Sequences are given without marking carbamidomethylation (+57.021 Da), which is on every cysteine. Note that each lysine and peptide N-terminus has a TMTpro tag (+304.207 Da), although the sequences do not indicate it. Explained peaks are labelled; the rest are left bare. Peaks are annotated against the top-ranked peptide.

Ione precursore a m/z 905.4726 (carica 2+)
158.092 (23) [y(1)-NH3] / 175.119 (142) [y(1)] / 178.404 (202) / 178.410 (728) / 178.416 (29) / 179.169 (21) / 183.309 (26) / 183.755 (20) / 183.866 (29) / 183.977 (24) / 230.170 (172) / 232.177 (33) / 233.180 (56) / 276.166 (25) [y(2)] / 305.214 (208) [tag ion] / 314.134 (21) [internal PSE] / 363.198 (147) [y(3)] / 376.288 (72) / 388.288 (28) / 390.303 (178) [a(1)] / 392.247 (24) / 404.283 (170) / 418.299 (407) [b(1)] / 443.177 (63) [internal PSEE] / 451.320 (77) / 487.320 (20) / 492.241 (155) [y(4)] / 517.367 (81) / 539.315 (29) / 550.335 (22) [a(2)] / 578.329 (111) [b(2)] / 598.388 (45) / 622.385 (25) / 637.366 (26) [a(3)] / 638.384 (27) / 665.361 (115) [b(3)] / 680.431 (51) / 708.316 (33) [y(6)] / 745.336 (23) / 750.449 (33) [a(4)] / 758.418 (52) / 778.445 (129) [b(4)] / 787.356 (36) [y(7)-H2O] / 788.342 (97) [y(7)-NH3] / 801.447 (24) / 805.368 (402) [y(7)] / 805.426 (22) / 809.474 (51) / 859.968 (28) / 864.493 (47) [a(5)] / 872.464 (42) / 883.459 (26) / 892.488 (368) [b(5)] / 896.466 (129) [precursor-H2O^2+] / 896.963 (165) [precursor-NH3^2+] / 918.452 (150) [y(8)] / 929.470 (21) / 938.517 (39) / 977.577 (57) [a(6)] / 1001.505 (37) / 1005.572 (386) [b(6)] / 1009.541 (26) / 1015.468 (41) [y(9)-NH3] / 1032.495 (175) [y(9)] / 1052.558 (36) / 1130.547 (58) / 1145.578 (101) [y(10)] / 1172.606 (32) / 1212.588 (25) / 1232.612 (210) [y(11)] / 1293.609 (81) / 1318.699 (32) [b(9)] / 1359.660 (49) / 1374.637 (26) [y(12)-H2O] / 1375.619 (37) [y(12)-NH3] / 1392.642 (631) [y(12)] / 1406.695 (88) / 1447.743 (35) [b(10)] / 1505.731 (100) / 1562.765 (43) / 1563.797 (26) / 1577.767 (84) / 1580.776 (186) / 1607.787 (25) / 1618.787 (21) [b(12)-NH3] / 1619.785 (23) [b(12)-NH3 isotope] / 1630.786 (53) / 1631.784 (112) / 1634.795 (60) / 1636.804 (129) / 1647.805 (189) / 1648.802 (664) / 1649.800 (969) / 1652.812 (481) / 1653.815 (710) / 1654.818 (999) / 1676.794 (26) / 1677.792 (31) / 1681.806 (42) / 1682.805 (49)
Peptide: ICSLNLPSEESTR - 99%
Mods: only the fixed ones
Chemical formula: C69[13C]7H129N19[15N]2O27S
Precursor mass error: +2.4 ppm
Intensity explained: 39%
Backbone bonds with an ion: 11 of 12
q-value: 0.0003
Observed mass: 1808.931 Da
Stretches of unproven order: S8-E9

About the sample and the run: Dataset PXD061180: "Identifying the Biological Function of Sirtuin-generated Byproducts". The sample derives from Homo sapiens. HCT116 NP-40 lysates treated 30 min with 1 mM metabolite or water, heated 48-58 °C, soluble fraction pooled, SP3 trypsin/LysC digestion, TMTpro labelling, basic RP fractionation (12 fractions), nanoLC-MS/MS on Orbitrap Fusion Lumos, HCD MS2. Conditions of this sample: strain: HCT116; material: cell lysate; extract: soluble fraction after 48-58 °C heat gradient; multiplexed treatments: water control, O-acetyl-ADP-ribose, ADP-ribose, nicotinamide, NAD, AMP (1 mM each). The protease here was trypsin. Fragmentation: HCD; instrument: Orbitrap Fusion Lumos.